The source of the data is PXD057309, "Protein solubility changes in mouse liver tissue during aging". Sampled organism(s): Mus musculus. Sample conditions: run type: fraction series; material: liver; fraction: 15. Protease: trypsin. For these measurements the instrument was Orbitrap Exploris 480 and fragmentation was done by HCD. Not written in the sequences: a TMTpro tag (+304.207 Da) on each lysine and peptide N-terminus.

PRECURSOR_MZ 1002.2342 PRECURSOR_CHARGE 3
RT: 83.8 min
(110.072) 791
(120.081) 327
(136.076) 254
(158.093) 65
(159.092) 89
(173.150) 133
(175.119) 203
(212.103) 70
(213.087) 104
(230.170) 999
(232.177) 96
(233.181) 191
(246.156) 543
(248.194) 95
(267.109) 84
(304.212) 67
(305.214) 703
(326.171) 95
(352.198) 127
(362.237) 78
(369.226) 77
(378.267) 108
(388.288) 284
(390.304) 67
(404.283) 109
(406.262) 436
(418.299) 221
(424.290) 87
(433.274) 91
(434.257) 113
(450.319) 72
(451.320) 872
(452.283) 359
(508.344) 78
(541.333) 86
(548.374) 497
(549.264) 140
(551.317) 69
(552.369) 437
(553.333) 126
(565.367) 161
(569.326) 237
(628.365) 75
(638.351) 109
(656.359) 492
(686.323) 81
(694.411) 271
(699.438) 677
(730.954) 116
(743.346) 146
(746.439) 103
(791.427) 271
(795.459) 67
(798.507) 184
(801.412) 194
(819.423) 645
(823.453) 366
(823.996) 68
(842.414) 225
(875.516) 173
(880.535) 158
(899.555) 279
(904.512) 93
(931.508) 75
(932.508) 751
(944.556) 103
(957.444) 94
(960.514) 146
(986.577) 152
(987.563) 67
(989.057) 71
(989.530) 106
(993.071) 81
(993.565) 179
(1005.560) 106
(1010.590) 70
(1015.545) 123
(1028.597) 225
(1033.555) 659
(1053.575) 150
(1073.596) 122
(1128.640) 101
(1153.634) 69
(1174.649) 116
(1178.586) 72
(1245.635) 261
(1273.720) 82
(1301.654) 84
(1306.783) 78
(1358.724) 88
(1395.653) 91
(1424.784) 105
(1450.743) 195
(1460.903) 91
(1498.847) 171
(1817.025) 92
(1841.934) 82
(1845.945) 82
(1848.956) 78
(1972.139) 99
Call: TYSYLTPDLWKETVFTK, 0.99
Modified residues: only the fixed ones; Calculated mass: 3003.6779 Da; Error: +1.0 ppm; Matched intensity: 52%; Precursor neutral mass: 3003.681 Da; Order not shown by the fragments: P7-D8
Ions assigned:
mz,ion
451.32,y1 +K
552.37,y2 +T
699.44,y3 +F
798.51,y4 +V
899.56,y5 +T
1028.60,y6 +E
1460.90,y7 +K
730.95,y7^2+
824.00,y8^2+ +W
880.54,y9^2+ +L
1972.14,y11 +PD
986.58,y11^2+
406.26,b1 +T
569.33,b2 +Y
656.36,b3 +S
819.42,b4 +Y
932.51,b5 +L
1033.56,b6 +T
1245.64,b8 +PD
1358.72,b9 +L
989.06,b11^2+ +WK
1053.58,b12^2+ +E
1153.63,b14^2+ +TV
1010.59,y6-H2O
551.32,b2-H2O
638.35,b3-H2O
801.41,b4-H2O
1015.55,b6-H2O
378.27,a1
541.33,a2
628.37,a3
791.43,a4
904.51,a5
1005.56,a6
213.09,int PD
326.17,int PDL
944.56,int PDLWK
1073.60,int PDLWKE
120.08,imm(F)
136.08,imm(Y)
159.09,imm(W)
305.21,cleaved tag